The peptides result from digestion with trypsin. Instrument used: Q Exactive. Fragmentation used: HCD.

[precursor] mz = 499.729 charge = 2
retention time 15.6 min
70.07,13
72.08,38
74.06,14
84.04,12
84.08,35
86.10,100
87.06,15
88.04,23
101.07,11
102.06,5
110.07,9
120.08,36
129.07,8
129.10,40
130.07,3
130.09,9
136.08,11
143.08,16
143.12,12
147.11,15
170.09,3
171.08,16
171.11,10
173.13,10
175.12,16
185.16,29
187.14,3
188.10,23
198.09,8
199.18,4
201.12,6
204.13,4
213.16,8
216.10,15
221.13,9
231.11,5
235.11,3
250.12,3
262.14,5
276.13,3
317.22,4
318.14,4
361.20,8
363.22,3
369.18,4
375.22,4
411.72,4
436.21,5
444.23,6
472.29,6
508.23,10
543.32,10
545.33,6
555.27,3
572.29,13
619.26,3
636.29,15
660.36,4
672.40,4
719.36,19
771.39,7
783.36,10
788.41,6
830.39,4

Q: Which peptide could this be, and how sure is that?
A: NTFQM[Oxidation]WR
Match confidence: 99%

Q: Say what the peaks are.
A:
y1	175.12
y2	361.20
y3	508.23
y4	636.29
y5	783.36
b2	216.10
y3-CH4SO	444.23
y4-CH4SO	572.29
y4-NH3	619.26
y5-CH4SO	719.36
b2-H2O	198.09
a1	87.06
a2	188.10
imm(T)	74.06
imm(Q-NH3)	84.04
imm(Q)	101.07
imm(F)	120.08

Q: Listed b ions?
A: b2.